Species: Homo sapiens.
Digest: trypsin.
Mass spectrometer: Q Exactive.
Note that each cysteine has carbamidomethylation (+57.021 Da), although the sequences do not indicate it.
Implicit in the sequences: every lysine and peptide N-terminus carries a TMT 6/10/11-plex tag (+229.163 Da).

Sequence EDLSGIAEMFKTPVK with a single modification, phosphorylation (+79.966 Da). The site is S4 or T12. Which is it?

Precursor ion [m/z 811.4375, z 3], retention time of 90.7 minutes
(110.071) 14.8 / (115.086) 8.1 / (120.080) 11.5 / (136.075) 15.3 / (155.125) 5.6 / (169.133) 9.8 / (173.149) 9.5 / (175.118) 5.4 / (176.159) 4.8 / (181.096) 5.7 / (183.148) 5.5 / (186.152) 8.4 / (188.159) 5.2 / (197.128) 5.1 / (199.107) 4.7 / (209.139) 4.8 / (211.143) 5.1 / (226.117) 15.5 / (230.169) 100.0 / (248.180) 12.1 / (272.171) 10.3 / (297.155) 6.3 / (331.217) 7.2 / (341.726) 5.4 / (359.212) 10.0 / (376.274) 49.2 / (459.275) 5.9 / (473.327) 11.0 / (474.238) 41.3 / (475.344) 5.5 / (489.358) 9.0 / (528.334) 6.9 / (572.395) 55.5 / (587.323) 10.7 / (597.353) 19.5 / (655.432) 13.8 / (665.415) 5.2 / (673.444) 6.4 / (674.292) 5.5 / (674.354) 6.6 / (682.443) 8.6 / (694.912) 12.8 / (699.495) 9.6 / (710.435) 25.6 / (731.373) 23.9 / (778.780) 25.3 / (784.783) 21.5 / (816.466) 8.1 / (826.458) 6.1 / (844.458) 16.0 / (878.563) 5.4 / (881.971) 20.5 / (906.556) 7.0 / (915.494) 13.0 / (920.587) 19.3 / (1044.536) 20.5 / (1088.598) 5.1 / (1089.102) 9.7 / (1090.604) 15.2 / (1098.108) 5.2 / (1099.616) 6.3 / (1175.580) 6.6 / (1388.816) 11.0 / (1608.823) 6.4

b5+ at 731.373, b6+ at 844.458 and b8+ at 1044.536 will fit T12 but will not fit S4. The location is T12: EDLSGIAEMFKT[Phospho]PVK.

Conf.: fairly confident
Fragment assignments: immonium F = 120.080 | PV-CO internal = 169.133 | PV internal = 197.128 | intact tag = 230.169 | a1+ = 331.217 | b1+ = 359.212 | y1+ = 376.274 | b2+ = 474.238 | y2+ = 475.344 | y3+ = 572.395 | b3+ = 587.323 | y4-H3PO4+ = 655.432 | b4+ = 674.354 | b5+ = 731.373 | precursor-H3PO4+++ = 778.780 | a6+ = 816.466 | b6+ = 844.458 | b12-H3PO4++ = 881.971 | b7+ = 915.494 | b8+ = 1044.536 | b9+ = 1175.580